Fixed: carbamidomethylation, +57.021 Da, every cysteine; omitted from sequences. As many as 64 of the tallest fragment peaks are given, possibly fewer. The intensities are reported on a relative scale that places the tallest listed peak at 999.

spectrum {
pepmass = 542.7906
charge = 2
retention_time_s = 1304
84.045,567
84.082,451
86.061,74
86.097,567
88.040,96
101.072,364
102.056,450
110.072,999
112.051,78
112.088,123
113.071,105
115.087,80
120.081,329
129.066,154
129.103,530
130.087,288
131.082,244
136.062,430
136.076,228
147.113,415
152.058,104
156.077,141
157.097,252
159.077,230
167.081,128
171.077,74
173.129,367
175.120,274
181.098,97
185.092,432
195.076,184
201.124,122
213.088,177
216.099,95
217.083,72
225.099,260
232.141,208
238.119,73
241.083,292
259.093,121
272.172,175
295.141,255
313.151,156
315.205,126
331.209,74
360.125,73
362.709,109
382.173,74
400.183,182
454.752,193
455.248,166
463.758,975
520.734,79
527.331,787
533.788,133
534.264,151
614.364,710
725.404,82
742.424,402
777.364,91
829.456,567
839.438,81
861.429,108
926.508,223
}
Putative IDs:
- GTPSQSPVVGR (almost certain)
PTMs: none
Elemental formula: C45H77N15O16
Monoisotopic mass: 1083.5673 Da
Precursor error: -0.6 ppm
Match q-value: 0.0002
From protein: Arf-GAP domain and FG repeat-containing protein 1 (AGFG1, P52594)
Residues: 176-186
Organism: Homo sapiens
Neutral mass: 1083.567 Da
Stretches of unproven order: G1-T2, P7-V8
Fragment ions: y1 175.12; y2 232.14; y3 331.21; y5 527.33; y6 614.36; y7 742.42; y8 829.46; y9 926.51; y9++ 463.76; b2 159.08; y7-H2O++ 362.71; y9-H2O++ 454.75; y9-NH3++ 455.25; b3-H2O 238.12; a2 131.08; p-H2O++ 533.79; internal PSQ-H2O 295.14; internal PSQ 313.15; internal PSQS 400.18; immonium Q-NH3 84.05; immonium Q 101.07; immonium R-NH3 112.09

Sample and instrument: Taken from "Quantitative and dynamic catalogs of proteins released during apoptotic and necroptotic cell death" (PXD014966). Derived from Homo sapiens. Sample details: treatment: vehicle (DMSO); time: 7 h; method: label-free. Digest: trypsin. Precursor fragmentation: HCD.